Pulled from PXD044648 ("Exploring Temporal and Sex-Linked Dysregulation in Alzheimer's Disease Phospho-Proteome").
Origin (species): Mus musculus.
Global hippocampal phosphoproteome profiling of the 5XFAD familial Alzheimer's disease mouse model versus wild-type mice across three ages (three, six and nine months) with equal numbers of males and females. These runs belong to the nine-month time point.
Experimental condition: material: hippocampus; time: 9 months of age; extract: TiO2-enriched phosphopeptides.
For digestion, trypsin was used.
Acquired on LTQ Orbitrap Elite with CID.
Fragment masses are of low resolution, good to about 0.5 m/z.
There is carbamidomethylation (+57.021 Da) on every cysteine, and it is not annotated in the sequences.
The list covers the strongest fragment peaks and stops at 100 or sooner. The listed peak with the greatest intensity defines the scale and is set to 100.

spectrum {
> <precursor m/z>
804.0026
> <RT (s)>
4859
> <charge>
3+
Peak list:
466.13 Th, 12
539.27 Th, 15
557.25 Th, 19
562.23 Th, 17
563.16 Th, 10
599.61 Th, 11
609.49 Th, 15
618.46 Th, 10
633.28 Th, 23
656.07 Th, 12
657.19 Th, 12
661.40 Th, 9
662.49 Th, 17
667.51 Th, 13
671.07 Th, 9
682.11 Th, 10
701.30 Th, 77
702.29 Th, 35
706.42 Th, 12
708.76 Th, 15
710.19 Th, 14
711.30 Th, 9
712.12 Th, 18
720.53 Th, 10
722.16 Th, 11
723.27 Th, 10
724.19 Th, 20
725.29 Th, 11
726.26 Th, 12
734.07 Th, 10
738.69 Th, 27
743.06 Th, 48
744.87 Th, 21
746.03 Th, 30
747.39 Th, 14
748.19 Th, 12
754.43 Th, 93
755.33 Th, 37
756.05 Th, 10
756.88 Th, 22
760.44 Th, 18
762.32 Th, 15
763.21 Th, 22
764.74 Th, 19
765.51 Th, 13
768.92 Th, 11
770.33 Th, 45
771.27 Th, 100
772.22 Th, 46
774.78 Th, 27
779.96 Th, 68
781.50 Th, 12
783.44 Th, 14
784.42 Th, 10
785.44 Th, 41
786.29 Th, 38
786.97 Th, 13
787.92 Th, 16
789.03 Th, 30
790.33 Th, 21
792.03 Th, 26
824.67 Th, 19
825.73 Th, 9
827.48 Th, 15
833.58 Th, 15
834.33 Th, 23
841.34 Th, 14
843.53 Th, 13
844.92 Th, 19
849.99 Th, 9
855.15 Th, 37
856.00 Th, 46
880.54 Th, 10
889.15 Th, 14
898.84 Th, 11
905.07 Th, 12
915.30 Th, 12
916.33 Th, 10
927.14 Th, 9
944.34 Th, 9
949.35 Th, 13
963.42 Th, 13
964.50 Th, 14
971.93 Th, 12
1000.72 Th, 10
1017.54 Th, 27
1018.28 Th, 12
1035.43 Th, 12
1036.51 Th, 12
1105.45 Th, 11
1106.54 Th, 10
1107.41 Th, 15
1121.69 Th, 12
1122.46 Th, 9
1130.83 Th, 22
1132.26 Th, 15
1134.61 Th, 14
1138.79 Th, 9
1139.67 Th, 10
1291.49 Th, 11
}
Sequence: DNLTLWTSDTQGDEAEAGEGGEN at M+1 (confidence 70%)
Fragment matches: 557.25 = b(5) | 562.23 = y(6) | 633.28 = y(7) | 762.32 = y(8) | 779.96 = b(14)-H2O++ | 789.03 = b(14)++ | 889.15 = b(16)++ | 1017.54 = b(19)++